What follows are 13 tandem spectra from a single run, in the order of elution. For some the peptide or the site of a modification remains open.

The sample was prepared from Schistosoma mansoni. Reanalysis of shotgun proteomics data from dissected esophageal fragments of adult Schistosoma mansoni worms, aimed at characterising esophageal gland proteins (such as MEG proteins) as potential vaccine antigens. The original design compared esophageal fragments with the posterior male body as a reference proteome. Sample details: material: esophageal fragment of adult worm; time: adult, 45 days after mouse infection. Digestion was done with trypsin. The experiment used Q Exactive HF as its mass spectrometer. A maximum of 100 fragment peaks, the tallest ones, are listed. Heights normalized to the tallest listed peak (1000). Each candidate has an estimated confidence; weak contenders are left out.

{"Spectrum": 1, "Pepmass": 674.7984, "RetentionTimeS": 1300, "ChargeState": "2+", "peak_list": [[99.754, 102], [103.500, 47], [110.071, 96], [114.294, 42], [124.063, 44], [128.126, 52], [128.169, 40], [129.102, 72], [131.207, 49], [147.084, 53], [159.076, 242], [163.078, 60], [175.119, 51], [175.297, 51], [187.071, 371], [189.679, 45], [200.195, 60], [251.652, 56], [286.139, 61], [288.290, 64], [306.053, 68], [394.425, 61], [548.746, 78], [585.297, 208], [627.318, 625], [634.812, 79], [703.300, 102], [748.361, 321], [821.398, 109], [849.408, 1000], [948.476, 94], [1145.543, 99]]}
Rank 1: unassigned
Neutral mass: 1347.582 Da

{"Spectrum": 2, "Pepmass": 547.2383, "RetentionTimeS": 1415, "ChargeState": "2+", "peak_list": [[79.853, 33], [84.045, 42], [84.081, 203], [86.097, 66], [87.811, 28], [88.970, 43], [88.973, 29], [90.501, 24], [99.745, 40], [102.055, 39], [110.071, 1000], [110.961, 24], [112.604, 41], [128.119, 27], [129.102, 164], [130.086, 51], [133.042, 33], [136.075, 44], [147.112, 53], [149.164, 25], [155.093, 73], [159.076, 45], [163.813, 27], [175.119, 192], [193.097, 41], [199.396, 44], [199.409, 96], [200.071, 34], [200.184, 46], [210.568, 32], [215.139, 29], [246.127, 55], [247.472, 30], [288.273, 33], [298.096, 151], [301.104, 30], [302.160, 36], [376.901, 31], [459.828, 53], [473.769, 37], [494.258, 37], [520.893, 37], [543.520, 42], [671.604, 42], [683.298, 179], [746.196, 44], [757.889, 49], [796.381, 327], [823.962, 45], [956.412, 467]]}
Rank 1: HC[Carbamidomethyl]ITEYDR
Est. probability: 0.60
Not ruled out: other, 0.40
Neutral mass: 1092.462 Da
Peak assignments:
- immonium E-H2O, 84.045
- immonium L/I, 86.097
- immonium E, 102.055
- immonium H, 110.071
- immonium C(cam), 133.042
- immonium Y, 136.075
- y1, 175.119
- int. IT, 215.139
- b2, 298.096
- y5, 683.298
- y6, 796.381
- y7, 956.412

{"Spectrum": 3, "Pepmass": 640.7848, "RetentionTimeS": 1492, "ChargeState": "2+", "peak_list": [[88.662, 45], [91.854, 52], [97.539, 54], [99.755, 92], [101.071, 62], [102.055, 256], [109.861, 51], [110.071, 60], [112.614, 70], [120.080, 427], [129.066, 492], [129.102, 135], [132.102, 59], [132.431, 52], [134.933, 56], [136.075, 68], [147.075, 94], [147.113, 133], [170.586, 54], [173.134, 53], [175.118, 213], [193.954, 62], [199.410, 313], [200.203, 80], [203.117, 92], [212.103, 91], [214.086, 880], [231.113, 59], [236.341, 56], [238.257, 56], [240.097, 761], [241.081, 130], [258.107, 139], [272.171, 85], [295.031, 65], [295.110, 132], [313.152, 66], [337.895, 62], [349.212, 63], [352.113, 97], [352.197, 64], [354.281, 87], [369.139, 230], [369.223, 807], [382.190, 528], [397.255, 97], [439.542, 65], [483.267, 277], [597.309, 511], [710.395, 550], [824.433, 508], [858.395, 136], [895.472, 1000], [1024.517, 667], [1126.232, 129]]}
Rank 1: FM[Oxidation]QAYM[Oxidation]QTTK
Est. probability: 0.40
Not ruled out: other, 0.60
Neutral mass: 1279.555 Da
Peak assignments:
- immonium Q, 101.071
- immonium F, 120.080
- y1-H2O, 129.102
- immonium Y, 136.075
- y1, 147.113
- b2-CH4SO, 231.113
- b2, 295.110
- y3, 349.212
- y7, 858.395
Another precursor seems to contribute: EQEANLNNPPR (2+), giving y1 175.118, b2 258.107, y2 272.171, y3 369.223, y4 483.267, y5 597.309, y6 710.395, y7 824.433, y8 895.472, y9 1024.517

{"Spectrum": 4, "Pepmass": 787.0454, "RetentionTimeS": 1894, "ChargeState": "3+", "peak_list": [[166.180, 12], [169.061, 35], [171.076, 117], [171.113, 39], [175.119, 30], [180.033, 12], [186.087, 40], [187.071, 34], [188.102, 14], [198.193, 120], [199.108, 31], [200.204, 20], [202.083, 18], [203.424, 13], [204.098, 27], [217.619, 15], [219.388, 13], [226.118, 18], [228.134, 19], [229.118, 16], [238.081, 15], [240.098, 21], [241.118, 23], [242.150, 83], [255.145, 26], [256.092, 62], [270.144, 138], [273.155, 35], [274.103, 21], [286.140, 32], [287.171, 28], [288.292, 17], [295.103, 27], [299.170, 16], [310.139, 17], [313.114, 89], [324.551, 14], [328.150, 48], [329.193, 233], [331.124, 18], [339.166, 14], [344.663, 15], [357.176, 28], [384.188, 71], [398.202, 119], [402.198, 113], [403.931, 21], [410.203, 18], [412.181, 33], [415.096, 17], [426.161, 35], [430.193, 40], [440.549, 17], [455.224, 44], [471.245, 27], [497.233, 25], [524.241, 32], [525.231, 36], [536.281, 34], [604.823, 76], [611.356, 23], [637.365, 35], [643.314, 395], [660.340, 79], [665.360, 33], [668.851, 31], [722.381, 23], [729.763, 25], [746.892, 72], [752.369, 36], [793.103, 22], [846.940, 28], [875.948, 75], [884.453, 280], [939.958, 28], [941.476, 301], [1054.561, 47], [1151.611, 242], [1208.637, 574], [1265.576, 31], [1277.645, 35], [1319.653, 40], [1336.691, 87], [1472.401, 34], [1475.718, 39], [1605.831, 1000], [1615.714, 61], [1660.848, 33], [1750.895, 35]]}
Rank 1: none found
Neutral mass: 2358.114 Da

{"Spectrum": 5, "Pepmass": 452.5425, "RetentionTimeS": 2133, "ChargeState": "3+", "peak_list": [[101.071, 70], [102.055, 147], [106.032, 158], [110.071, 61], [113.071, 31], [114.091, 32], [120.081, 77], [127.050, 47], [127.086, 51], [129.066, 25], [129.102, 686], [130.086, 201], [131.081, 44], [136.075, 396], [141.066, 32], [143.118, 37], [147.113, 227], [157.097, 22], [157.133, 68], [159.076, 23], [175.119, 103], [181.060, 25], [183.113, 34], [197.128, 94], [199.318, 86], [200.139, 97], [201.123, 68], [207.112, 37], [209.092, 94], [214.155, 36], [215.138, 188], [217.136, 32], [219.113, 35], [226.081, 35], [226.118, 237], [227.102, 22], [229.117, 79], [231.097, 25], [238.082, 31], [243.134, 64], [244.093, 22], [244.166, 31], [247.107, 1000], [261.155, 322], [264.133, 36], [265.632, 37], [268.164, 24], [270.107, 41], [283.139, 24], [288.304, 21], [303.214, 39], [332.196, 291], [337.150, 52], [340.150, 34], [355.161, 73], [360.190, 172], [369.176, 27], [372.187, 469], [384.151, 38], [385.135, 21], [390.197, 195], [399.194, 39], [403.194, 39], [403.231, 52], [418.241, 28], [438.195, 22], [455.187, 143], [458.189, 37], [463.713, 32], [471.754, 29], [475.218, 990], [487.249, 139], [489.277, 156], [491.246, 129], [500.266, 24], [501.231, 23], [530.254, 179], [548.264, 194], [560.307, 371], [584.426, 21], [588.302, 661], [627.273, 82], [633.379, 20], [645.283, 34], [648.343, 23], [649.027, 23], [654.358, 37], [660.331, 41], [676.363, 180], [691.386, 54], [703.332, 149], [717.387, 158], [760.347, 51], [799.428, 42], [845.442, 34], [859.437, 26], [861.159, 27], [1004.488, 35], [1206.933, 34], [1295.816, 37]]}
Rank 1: unassigned
Neutral mass: 1354.606 Da

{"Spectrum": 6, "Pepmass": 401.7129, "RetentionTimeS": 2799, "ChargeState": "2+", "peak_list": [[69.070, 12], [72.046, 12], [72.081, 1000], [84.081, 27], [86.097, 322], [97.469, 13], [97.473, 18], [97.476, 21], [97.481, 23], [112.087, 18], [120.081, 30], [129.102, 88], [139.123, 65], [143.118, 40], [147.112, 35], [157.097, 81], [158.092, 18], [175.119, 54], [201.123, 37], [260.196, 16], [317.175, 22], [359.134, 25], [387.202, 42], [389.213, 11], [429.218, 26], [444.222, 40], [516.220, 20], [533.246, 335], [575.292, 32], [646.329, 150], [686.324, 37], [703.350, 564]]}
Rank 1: no confident match
Neutral mass: 801.411 Da

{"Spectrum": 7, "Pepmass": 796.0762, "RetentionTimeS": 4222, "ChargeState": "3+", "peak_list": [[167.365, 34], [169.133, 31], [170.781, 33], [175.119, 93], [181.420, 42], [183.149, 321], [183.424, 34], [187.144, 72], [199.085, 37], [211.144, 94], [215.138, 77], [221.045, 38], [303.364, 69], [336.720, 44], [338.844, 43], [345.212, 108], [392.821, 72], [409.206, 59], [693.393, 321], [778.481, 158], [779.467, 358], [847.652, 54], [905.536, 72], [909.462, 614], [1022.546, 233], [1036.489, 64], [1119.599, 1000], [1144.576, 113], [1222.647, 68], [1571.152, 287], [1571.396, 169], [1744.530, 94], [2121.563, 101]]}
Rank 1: ITWKPPVDDGGTPITDYLIER
Est. probability: 0.90
Intensity explained: 58%; Bonds covered: 6 of 20; Neutral mass: 2385.207 Da
Peak assignments:
- y1, 175.119
- int. PI-CO, 183.149
- a2, 187.144
- int. PI, 211.144
- b2, 215.138
- int. PPVD, 409.206
- y5, 693.393
- y7, 909.462
- y8, 1022.546
- y9, 1119.599

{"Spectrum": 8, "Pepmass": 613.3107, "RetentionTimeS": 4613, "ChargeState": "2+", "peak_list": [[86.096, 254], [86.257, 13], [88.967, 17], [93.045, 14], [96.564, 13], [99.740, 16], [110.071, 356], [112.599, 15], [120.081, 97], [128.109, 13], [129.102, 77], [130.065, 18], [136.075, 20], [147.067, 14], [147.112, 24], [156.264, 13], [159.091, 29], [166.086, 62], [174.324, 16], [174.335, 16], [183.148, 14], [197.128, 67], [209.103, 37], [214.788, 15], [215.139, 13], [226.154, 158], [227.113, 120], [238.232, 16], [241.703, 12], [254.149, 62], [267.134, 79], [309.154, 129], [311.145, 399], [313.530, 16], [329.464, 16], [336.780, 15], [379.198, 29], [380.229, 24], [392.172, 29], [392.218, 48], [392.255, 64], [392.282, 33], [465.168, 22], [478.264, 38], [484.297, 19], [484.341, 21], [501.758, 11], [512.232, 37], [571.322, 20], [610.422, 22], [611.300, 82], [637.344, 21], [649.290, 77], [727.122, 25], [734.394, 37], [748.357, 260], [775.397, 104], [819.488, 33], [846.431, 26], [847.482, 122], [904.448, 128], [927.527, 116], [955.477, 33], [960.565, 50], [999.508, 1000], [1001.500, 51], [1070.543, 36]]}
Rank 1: none found
Neutral mass: 1224.607 Da

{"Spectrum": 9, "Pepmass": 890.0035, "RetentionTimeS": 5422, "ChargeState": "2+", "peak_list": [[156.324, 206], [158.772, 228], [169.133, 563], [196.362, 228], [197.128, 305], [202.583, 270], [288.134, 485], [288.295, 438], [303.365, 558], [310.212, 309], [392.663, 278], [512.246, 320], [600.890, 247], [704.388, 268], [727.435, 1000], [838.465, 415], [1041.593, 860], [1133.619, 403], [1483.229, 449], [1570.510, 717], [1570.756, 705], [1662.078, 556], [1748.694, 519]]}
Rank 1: no reliable match
Neutral mass: 1777.992 Da

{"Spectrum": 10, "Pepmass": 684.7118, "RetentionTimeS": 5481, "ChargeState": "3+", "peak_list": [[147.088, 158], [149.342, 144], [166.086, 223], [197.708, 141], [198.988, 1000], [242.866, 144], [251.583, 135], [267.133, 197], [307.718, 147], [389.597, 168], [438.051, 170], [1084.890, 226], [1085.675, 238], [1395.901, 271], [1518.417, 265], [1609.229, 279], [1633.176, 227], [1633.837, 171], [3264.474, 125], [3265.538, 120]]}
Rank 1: unknown
Neutral mass: 2051.114 Da

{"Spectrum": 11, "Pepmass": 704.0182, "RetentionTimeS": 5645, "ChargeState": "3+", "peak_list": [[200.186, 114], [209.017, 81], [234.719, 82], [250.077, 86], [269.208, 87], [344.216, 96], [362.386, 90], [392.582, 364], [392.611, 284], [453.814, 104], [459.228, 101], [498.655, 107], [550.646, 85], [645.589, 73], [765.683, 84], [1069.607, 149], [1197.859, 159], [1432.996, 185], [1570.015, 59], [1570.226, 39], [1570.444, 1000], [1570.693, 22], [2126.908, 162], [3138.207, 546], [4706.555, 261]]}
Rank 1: unknown
Neutral mass: 2109.033 Da

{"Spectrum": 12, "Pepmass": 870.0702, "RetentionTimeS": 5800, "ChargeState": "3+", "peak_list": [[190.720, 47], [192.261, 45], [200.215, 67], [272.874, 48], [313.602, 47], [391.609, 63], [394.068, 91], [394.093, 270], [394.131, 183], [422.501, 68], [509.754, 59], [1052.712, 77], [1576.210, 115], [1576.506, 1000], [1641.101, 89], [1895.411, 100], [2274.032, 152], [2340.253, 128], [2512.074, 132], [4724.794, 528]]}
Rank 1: none found
Neutral mass: 2607.189 Da

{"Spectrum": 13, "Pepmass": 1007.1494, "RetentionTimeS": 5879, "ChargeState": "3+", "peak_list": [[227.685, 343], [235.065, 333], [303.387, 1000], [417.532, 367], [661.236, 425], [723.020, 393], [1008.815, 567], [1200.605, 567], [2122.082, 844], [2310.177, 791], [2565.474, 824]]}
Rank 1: not identified
Neutral mass: 3018.426 Da